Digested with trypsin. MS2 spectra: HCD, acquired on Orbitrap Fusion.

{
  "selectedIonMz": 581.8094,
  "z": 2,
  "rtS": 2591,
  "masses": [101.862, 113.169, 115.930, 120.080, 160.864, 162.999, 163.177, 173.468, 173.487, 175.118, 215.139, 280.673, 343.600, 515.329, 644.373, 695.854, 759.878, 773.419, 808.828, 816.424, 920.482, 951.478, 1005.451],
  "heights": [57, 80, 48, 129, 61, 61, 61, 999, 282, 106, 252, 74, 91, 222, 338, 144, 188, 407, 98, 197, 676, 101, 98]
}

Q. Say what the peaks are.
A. 120.080 = Imm-F; 175.118 = y1; 215.139 = a2; 515.329 = y4; 644.373 = y5; 773.419 = y6; 920.482 = y7

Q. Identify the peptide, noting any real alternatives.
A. EIFEENLIR
Assignment confidence: firm, 99%

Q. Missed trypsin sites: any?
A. Zero missed sites.

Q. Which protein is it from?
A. Mismatch-binding protein cmb1 (SJAG_02557, B6K0K1), residues 128 to 136.

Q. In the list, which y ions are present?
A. y1, y4, y5, y6 and y7.

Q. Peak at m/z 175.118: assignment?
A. The ion at m/z 175.118 is y1, corresponding to the last residue (R), charge 1+.